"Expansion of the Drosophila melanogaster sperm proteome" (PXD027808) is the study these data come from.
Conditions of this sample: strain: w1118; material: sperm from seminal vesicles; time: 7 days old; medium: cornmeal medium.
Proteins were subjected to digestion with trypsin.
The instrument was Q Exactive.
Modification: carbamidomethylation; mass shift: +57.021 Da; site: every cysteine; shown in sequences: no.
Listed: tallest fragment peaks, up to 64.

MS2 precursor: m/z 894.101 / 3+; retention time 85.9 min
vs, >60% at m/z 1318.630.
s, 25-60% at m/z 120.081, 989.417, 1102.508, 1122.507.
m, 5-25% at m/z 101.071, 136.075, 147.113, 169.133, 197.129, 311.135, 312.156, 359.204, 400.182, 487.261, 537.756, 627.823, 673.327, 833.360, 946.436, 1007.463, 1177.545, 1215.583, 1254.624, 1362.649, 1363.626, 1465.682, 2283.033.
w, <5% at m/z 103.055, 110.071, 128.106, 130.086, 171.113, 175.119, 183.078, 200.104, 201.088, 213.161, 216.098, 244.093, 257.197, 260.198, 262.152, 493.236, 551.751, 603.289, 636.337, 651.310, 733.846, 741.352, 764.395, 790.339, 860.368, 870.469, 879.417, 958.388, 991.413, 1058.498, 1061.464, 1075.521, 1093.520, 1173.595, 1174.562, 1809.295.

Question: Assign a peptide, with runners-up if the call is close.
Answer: TNFASHMAEILFPVDQDQM[+15.9949]QTLK - confident

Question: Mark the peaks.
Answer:
  101.071 imm. Q
  110.071 imm. H
  120.081 imm. F
  130.086 y1-17
  147.113 y1
  169.133 internal PV-28
  183.078 internal AE-18
  197.129 internal PV
  201.088 internal AE
  216.098 b2
  244.093 internal DQ
  260.198 y2
  312.156 internal PVD
  551.751 b10(2+)
  636.337 y5
  651.310 y11-17(2+)
  764.395 y6
  860.368 b8
  879.417 y7
  989.417 b9
  1102.508 b10
  1122.507 y9
  1215.583 b11
  1254.624 y11-64
  1318.630 y11
  1362.649 b12
  1465.682 y12

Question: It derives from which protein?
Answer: AT15718p (Pykl5, Q8MR79), residues 632 to 654.

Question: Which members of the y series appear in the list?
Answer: y1, y2, y5, y6, y7, y9, y11 and y12.